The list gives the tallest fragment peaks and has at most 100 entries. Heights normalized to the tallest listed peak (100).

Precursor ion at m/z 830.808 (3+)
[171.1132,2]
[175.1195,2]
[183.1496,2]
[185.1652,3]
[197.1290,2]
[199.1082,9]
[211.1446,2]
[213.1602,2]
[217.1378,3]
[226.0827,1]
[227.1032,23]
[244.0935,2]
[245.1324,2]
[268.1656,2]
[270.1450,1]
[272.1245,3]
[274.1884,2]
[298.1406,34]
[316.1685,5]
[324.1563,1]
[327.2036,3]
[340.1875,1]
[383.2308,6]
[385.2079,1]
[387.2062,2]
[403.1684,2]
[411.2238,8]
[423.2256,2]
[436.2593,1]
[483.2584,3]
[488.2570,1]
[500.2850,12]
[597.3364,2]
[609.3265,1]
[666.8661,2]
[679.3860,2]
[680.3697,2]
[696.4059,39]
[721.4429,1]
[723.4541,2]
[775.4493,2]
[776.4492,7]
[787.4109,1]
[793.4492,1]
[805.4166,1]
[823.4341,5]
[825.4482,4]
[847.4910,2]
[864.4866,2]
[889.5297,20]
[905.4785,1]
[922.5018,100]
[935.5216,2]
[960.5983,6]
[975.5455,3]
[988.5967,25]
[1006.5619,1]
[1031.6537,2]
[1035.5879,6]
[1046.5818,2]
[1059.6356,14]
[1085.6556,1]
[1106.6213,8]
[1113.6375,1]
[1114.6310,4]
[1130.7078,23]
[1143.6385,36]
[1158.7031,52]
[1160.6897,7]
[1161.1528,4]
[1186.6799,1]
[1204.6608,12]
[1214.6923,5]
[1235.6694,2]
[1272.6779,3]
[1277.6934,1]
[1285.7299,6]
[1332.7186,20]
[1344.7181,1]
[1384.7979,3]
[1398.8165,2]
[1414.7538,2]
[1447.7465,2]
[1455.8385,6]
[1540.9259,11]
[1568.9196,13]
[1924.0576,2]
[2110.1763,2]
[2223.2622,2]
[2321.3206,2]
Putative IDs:
  VAPLSVRPAPAVPEALPEPVPERV - 99%
Modified residues: none
Chemical formula: C114H188N30O32
Calculated monoisotopic mass: 2489.4006 Da
Share of listed intensity explained: 73%
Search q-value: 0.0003
Source protein: Glycosyl transferase family 2 (SRIMR7_08420, A0ABY3YVV1)
Species: Streptomyces rimosus
Precursor neutral mass: 2489.402 Da
Annotation: y8 at 922.5018, b12 at 1158.7031, y6 at 696.4059, internal PEA at 298.1406, b10 at 988.5967, a12 at 1130.7078, internal PE at 227.1032, y12 at 1332.7186, b11 at 1059.6356, b16 at 1568.9196, y4 at 500.2850, a16 at 1540.9259, internal PE-CO at 199.1082, internal PEAL at 411.2238, y10 at 1106.6213, b16-NH3 2+ at 776.4492, a10 at 960.5983, y9 at 1035.5879, b15 at 1455.8385, y7 at 825.4482, y4-NH3 at 483.2584, b14 at 1384.7979, internal VP at 197.1290, y20-H2O 2+ at 1046.5818, y11 at 1235.6694, b7 at 723.4541, internal PL-CO at 183.1496, b3 at 268.1656, y6-NH3 at 679.3860, b2 at 171.1132, internal PL at 211.1446, internal PEPV at 423.2256, y12 2+ at 666.8661, y20 at 2110.1763, y2 at 274.1884, y18 at 1924.0576, y13-NH3 at 1414.7538, y21 at 2223.2622, y8-NH3 at 905.4785, y11-H2O 2+ at 609.3265, internal LPE at 340.1875, internal PAPAV at 436.2593, internal PEP at 324.1563

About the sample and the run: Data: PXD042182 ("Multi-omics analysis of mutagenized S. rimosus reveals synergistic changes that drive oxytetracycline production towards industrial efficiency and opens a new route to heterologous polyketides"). Sample from Streptomyces rimosus subsp. rimosus. Conditions of this sample: material: cells. The digest was prepared with trypsin. Acquired on Q Exactive HF. Charge deconvolution was applied to those fragments whose charge was readable.